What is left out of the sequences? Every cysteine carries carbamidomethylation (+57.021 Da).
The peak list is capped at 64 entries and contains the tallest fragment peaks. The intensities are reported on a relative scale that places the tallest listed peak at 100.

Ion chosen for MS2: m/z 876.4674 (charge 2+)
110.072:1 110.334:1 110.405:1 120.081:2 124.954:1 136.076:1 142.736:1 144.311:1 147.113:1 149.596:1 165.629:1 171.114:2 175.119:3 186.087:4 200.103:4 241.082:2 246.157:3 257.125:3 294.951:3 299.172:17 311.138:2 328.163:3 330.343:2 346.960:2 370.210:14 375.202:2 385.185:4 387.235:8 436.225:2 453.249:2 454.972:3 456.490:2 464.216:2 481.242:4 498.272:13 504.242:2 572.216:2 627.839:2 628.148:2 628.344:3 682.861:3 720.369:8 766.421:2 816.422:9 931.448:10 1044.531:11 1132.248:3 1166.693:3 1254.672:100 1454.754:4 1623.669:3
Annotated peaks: y1 175.12, y2 246.16, y3 375.20, y4 504.24, y7 816.42, y8 931.45, y9 1044.53, y11 1254.67, y11++ 627.84, b2 171.11, b3 299.17, b4 370.21, b5 498.27, y12-H2O++ 682.86, b5-NH3 481.24, internal GQ 186.09, internal QA 200.10, internal GQA 257.13, internal QAQ 328.16, internal GQAQ 385.19, y11++ 13C 628.34
Best match: IGQAQPIIDQLAEEAR
Match probability: 99%
PTMs: none; Mass error: -0.6 ppm; Intensity explained: 75%; Protein: Poly(U)-binding-splicing factor PUF60 (PUF60, Q9UHX1); Residues whose order the peaks leave open: I1-G2, P6-I7, Q10-A12

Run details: Taxon: Homo sapiens. Method used for fragmentation: HCD.